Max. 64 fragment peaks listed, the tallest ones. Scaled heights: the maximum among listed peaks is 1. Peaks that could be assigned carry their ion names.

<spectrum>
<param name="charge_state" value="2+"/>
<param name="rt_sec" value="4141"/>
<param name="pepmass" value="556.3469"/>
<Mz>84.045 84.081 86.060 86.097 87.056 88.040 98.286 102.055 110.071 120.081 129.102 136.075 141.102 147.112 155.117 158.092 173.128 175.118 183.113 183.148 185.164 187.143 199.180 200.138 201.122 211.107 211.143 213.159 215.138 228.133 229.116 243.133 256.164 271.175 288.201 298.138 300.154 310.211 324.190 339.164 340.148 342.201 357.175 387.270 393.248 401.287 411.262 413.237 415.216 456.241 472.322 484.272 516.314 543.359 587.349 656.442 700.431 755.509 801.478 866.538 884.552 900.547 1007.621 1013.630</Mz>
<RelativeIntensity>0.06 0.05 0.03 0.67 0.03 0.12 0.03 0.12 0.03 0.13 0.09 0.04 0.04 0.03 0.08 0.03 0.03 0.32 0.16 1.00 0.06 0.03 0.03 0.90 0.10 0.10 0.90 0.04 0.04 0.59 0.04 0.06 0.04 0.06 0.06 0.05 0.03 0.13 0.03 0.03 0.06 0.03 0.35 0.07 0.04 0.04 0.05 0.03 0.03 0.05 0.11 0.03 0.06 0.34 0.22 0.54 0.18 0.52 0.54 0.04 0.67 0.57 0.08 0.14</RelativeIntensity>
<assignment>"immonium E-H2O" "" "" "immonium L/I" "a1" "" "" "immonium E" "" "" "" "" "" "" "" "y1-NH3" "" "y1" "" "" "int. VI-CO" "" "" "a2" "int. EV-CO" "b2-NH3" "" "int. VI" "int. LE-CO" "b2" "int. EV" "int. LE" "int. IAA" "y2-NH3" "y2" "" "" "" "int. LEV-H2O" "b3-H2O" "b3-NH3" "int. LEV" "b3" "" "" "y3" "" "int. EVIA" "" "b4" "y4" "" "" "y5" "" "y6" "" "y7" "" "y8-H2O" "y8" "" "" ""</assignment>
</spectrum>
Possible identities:
1) NLEVIAAIIR (0.99)
Modified residues: none
Monoisotopic mass: 1110.6761 Da
Error: +2.8 ppm
Intensity explained: 55%
Measured neutral mass: 1110.679 Da
Residues whose order the peaks leave open: N1-L2

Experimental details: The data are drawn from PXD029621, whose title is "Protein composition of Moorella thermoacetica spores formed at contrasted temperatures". The sample comes from Moorella thermoacetica ATCC 39073. Conditions of this sample: strain: ATCC 39073; material: spores; treatment: sporulation at 55 °C; medium: meat liver agar; extract: total spore protein extract. Digestion enzyme: trypsin. Fragment spectra were generated by HCD and measured on Exactive Plus.